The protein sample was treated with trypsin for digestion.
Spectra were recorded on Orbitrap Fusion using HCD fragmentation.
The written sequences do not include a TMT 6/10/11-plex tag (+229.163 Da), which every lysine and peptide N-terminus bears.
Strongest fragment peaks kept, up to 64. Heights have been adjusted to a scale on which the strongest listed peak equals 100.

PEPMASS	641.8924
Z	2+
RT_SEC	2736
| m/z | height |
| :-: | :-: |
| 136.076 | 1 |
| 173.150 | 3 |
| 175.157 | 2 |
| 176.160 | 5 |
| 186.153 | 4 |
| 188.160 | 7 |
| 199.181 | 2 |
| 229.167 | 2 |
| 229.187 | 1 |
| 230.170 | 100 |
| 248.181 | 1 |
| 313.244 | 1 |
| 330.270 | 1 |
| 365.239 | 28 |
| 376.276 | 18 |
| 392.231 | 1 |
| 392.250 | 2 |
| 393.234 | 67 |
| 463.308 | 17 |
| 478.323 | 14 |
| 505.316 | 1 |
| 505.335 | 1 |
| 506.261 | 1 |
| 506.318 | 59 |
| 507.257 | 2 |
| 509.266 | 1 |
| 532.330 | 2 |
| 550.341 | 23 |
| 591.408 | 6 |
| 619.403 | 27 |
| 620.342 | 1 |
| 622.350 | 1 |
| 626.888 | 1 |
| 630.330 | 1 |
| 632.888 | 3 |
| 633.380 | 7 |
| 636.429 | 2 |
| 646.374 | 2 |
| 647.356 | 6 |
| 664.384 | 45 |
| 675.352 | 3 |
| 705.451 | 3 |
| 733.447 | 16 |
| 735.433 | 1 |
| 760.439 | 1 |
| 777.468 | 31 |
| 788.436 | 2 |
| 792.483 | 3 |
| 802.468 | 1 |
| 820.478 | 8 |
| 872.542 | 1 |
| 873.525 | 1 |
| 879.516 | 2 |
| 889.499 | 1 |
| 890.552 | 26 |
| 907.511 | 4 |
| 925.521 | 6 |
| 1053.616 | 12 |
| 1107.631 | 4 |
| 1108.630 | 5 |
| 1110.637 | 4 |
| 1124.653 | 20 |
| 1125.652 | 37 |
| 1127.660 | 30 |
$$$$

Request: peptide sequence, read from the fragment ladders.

The neutral mass of the precursor (m/z 641.8924, 2+) is 1281.770 Da.

y series read C-terminus first; origin at water plus a proton (19.018):
y1 376.276: +357.258 = K(+229.16)
y2 463.308: +87.032 = S
y3 550.341: +87.033 = S
y4 664.384: +114.043 = N
y5 777.468: +113.084 = L/I
y6 890.552: +113.084 = L/I
From the last y ion to the intact peptide (MH+): 392.23 = Y with the terminal +229.16

Start at 1.007 (a proton) and follow the b series from the N-terminus:
b1 393.234: +392.227 = Y with the terminal +229.16
b2 506.318: +113.084 = L/I
b3 619.403: +113.085 = L/I
b4 733.447: +114.044 = N
b5 820.478: +87.031 = S
b6 907.511: +87.033 = S
From the last b ion to the whole peptide (MH+ - H2O): 357.26 = K(+229.16)

Peptide match YLINSSK; calc. mass 1281.770 Da. These steps cannot tell L from I.

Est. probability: 0.99
Peaks accounted for:
mz,ion
376.276,y_1
463.308,y_2
550.341,y_3
664.384,y_4
777.468,y_5
890.552,y_6
393.234,b_1
506.318,b_2
619.403,b_3
733.447,b_4
820.478,b_5
907.511,b_6
532.330,y_3-H2O
646.374,y_4-H2O
647.356,y_4-NH3
760.439,y_5-NH3
872.542,y_6-H2O
873.525,y_6-NH3
802.468,b_5-H2O
889.499,b_6-H2O
365.239,a_1
478.323,a_2
591.408,a_3
705.451,a_4
792.483,a_5
879.516,a_6
632.888,precursor-H2O++
633.380,precursor-NH3++
136.076,imm Y
230.170,tag ion